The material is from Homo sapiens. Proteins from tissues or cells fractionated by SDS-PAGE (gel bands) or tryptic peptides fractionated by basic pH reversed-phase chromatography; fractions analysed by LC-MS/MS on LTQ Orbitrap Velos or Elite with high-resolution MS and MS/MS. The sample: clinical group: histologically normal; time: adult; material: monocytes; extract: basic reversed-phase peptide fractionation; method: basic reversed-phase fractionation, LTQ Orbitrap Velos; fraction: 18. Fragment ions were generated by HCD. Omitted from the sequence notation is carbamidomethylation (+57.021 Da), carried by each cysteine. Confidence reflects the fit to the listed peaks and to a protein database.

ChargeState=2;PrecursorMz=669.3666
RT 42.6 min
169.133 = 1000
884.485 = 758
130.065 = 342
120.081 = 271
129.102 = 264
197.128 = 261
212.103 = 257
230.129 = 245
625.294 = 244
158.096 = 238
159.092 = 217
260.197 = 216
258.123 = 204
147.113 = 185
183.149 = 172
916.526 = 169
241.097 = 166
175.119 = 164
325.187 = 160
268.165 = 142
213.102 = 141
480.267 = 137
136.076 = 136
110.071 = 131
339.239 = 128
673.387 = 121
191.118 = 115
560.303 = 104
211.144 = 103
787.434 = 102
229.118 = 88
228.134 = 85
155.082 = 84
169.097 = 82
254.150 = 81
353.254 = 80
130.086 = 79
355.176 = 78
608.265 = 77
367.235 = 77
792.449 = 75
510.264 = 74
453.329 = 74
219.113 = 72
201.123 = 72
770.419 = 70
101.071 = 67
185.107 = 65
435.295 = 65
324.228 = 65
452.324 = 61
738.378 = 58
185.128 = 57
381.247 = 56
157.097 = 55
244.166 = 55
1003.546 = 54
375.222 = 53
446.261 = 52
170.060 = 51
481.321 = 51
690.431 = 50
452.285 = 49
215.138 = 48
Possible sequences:
* WAPVPNLNADLK, almost certain, 99%
PTMs: none
Molecular formula: C62H96N16O17
Error: +3.5 ppm
Explained intensity: 36%
Cleavages seen: 10 of 11
Source protein: Protein transport protein Sec24B (SEC24B, O95487)
Measured neutral mass: 1336.719 Da
Residues the ladder does not order: W1-A2
Fragment assignments: y1 = 147.113, y2 = 260.197, y3 = 375.222, y4 = 446.261, y5 = 560.303, y6 = 673.387, y7 = 787.434, y8 = 884.485, b2 = 258.123, b3 = 355.176, y1-18 = 129.102, y1-17 = 130.086, a2 = 230.129, internal APV = 268.165, internal PNL = 325.187, internal PNLNA = 510.264, internal PNLNAD = 625.294, Imm-W = 159.092